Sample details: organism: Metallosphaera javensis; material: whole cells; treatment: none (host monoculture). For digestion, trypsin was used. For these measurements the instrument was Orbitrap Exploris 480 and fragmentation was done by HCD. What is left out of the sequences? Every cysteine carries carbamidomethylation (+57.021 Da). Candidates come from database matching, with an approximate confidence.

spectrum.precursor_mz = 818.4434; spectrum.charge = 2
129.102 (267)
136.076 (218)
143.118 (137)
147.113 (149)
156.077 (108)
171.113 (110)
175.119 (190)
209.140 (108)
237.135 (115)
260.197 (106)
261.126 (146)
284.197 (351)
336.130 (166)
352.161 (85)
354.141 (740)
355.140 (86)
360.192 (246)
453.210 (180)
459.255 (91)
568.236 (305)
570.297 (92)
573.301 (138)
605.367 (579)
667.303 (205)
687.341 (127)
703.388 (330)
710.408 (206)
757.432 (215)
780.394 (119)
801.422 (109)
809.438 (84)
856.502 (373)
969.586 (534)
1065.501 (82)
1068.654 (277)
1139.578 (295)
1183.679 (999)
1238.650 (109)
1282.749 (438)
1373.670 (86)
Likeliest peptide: TDHVDVLVNNAGIIR
Probability: 99%
PTMs: none
Monoisotopic mass: 1634.8740 Da
Backbone bonds with an ion: 8 of 14
Observed mass: 1634.872 Da
Peak labels:
* 175.12 = y1
* 757.43 = y7
* 856.50 = y8
* 969.59 = y9
* 1068.65 = y10
* 1183.68 = y11
* 1282.75 = y12
* 710.41 = y13²⁺
* 354.14 = b3
* 453.21 = b4
* 568.24 = b5
* 667.30 = b6
* 780.39 = b7
* 336.13 = b3-H2O
* 809.44 = precursor-H2O²⁺
* 143.12 = internal GI-CO
* 171.11 = internal GI
* 209.14 = internal HV-CO
* 237.14 = internal HV
* 284.20 = internal GII
* 352.16 = internal DHV